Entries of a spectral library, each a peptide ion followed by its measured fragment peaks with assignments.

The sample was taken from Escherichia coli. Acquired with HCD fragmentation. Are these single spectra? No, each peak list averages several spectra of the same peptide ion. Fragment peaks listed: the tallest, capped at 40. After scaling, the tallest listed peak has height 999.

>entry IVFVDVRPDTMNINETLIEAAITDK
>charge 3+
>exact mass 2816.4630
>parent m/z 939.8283
Mass & Int. & ion \\
213.1616 & 999 & b2 \\
860.4780 & 953 & y8 \\
747.3963 & 665 & y7 \\
1074.6035 & 646 & y10 \\
1303.1769 & 633 & y23(2+) \\
1387.7159 & 625 & b12 \\
230.1154 & 613 &  \\
1317.6981 & 575 & y12 \\
363.1905 & 514 & y3 \\
827.4401 & 501 &  \\
942.5530 & 487 &  \\
973.5660 & 463 & y9 \\
244.1312 & 452 & y2-H2O \\
618.3487 & 439 & y6 \\
1002.5075 & 417 &  \\
360.2307 & 391 & b3 \\
1204.6532 & 389 & y11 13C \\
1122.5878 & 385 & y20(2+) \\
1073.5485 & 353 &  \\
245.1146 & 341 & y2-NH3 \\
212.1046 & 321 &  \\
211.1456 & 321 &  \\
1343.7174 & 303 &  \\
1175.5684 & 295 &  \\
828.4325 & 295 &  \\
1158.9753 & 293 &  \\
1180.5991 & 285 &  \\
476.2750 & 283 & y4 \\
264.1364 & 277 &  \\
242.1877 & 274 &  \\
1273.6707 & 273 & b11 \\
1203.6512 & 270 & y11 \\
1500.7899 & 269 & b13 \\
1472.7906 & 269 & a13 \\
829.4791 & 266 &  \\
1102.5929 & 263 &  \\
1125.9457 & 263 &  \\
1294.6675 & 262 & y23-NH3(2+) \\
200.1410 & 255 &  \\
247.1095 & 254 &  \\
Reliability: confident

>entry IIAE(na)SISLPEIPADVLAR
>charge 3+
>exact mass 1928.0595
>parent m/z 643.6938
Mass & Int. & ion \\
199.1808 & 999 & a2 \\
741.4239 & 845 & y7 \\
175.1192 & 839 & y1 \\
851.9534 & 698 & y16(2+) \\
458.3090 & 571 & y4 \\
120.0809 & 383 &  \\
1075.5630 & 314 & b10 \\
492.2955 & 270 &  \\
1047.5704 & 257 & a10 \\
573.3362 & 241 & y5 \\
670.2845 & 224 &  \\
512.7358 & 223 &  \\
129.1022 & 221 &  \\
147.1136 & 210 &  \\
448.2168 & 194 &  \\
284.1238 & 180 & internal-PAD \\
110.0715 & 178 &  \\
227.1752 & 173 & b2 \\
371.2178 & 170 & y7(2+) \\
158.0928 & 169 & y1-NH3 \\
908.5012 & 169 & y17(2+) \\
849.3816 & 168 &  \\
383.1936 & 166 & internal-PADV \\
183.1495 & 166 &  \\
141.1023 & 161 &  \\
852.4424 & 151 & y16(2+) 13C \\
656.2924 & 150 &  \\
246.1566 & 149 & y2 \\
185.1650 & 146 &  \\
157.1334 & 145 &  \\
136.0761 & 141 &  \\
434.2183 & 141 &  \\
777.4335 & 134 &  \\
156.0775 & 133 &  \\
1245.6028 & 133 &  \\
563.2653 & 130 &  \\
498.7438 & 128 &  \\
130.0869 & 128 &  \\
359.2422 & 126 & y3 \\
288.1207 & 118 &  \\
Reliability: confident

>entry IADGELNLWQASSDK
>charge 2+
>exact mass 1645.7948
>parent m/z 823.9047
Mass & Int. & ion \\
187.1442 & 999 &  \\
731.3690 & 825 &  \\
1217.5903 & 773 &  \\
821.3797 & 716 & y7 \\
944.4814 & 666 &  \\
316.1506 & 663 &  \\
1048.5066 & 497 & y9 \\
1130.5601 & 465 &  \\
507.2413 & 452 & y5 \\
660.3316 & 413 &  \\
1161.5920 & 361 & y10 \\
436.2042 & 347 & y4 \\
201.1234 & 346 &  \\
157.1336 & 341 & a2 \\
175.1191 & 341 &  \\
635.2998 & 339 & y6 \\
934.4652 & 305 & y8 \\
298.1416 & 302 &  \\
830.4366 & 300 &  \\
185.1284 & 285 & b2 \\
1431.5952 & 284 &  \\
215.1388 & 274 &  \\
302.0983 & 238 & internal-DGE \\
1125.5446 & 238 &  \\
300.1551 & 223 & b3 \\
1071.4725 & 221 &  \\
814.4024 & 212 &  \\
1462.6783 & 212 & y13 \\
159.0915 & 195 & imm(W) \\
486.2197 & 192 & b5 \\
129.1025 & 191 & y1-H2O \\
618.2746 & 179 & y6-NH3 \\
373.1358 & 175 & internal-ADGE \\
379.2085 & 175 &  \\
349.1736 & 174 & y3 \\
147.1128 & 173 & y1 \\
1000.4325 & 168 &  \\
594.2767 & 166 &  \\
955.4459 & 166 &  \\
217.1179 & 159 &  \\
Reliability: confident

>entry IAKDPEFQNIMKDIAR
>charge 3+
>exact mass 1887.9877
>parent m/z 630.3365
Mass & Int. & ion \\
731.3853 & 999 & y12(2+) \\
228.1359 & 679 & internal-NI \\
848.4780 & 660 &  \\
299.1737 & 612 &  \\
1032.6002 & 450 &  \\
961.5572 & 440 &  \\
733.4080 & 374 & y6 \\
719.4351 & 332 &  \\
788.8984 & 285 & y13(2+) \\
200.1407 & 277 & internal-AK \\
367.2382 & 237 &  \\
157.1348 & 234 & a2 \\
960.5368 & 217 & y8 \\
359.2424 & 197 & y3 \\
428.2583 & 194 & b4 \\
519.3182 & 172 &  \\
1146.6445 & 167 &  \\
602.3679 & 163 & y5 \\
618.3343 & 163 & y10(2+) \\
305.1842 & 163 &  \\
175.1203 & 160 & y1 \\
185.1299 & 155 & b2 \\
852.9461 & 155 & y14(2+) \\
227.1040 & 153 & internal-PE \\
474.2714 & 150 & y4 \\
183.1142 & 136 &  \\
211.1092 & 123 &  \\
244.1310 & 122 & internal-KD \\
568.9670 & 117 & y14(3+) \\
315.1699 & 117 & internal-AKD \\
1088.5951 & 117 & y9 \\
846.4938 & 111 & y7 \\
1235.6660 & 108 & y10 \\
226.1202 & 104 &  \\
830.4673 & 102 &  \\
199.1092 & 99 & internal-PE-CO \\
888.4645 & 99 & y15(2+) \\
186.0887 & 96 &  \\
722.8723 & 94 & y12-NH3(2+) \\
147.1139 & 89 &  \\
Reliability: confident